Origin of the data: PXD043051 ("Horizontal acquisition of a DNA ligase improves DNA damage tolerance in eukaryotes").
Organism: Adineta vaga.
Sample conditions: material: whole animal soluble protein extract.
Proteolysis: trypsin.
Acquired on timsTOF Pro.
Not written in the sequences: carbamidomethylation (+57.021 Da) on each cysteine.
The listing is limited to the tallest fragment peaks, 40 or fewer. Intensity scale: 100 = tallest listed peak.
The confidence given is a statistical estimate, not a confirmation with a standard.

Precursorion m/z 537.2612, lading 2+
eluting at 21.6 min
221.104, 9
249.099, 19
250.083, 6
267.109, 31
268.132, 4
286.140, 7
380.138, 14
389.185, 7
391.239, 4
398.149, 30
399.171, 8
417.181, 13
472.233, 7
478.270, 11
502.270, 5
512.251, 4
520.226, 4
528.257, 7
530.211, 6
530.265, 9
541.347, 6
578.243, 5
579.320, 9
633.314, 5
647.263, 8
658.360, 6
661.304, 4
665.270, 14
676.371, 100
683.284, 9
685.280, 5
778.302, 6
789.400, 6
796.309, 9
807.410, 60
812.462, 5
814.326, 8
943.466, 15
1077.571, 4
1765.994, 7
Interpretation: EHMPTAM[Oxidation]LK
How sure: 99%
Alternatives: none found
Elemental formula: C45H76N12O14S2
Calculated monoisotopic mass: 1072.5045 Da
Precursor error: +3.1 ppm
Share of listed intensity explained: 68%
Bonds covered: 5 of 8
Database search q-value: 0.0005
Residues the ladder does not order: E1-H2, A6-M7, L8-K9
Identified fragments: y4 at 478.27 | y5 at 579.32 | y6 at 676.37 | y7 at 807.41 | b2 at 267.11 | b3 at 398.15 | b7 at 814.33 | y6-18 at 658.36 | y7-18 at 789.40 | b2-18 at 249.10 | b3-18 at 380.14 | b5-18 at 578.24 | b7-18 at 796.31 | p-18(2+) at 528.26 | internal PTAM[Oxidation] at 417.18 | internal PTAM[Oxidation]L at 530.27